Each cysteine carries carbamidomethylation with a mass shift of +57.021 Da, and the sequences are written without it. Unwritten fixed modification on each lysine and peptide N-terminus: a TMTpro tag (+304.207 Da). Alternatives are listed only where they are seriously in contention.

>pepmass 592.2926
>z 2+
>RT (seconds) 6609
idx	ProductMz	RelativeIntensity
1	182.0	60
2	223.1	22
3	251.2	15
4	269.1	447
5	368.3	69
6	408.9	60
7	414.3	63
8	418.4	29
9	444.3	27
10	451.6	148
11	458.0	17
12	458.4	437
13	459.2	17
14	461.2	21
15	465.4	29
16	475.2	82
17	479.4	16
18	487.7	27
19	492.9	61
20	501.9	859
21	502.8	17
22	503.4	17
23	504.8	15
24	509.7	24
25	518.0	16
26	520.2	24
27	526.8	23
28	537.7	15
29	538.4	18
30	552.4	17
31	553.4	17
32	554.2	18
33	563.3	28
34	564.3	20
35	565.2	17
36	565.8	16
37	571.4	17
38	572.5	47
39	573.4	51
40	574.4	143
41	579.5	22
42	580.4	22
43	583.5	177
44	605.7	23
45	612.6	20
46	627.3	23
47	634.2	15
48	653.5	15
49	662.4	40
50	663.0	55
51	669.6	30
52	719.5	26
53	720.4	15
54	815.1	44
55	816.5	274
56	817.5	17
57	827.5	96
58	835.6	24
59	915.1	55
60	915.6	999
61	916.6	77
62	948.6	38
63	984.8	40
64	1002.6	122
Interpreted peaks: 182.0: y1 +Y, 269.1: y2 +S, 368.3: y3 +V, 572.5: y5 +GF, 719.5: y6 +F, 465.4: b1 +C, 669.6: b3 +FG, 816.5: b4 +F, 915.6: b5 +V, 1002.6: b6 +S, 583.5: precursor-H2O++, 720.4: y6 iso1, 817.5: b4 iso1, 916.6: b5 iso1
Suggested sequence: CFGFVSY
Estimated confidence: firm, 99%
Calculated mass: 1182.5704 Da
Precursor mass error: +0.2 ppm
Bonds covered: 6 of 6
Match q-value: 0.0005
Precursor neutral mass: 1182.571 Da
Termini: one end was not made by the enzyme
Order taken from the database: none

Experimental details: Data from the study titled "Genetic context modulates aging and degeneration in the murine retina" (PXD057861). The specimen is from Mus musculus. The protease used was trypsin. Instrument: Orbitrap Eclipse, CID. Fragment masses are of low resolution, good to about 0.5 m/z.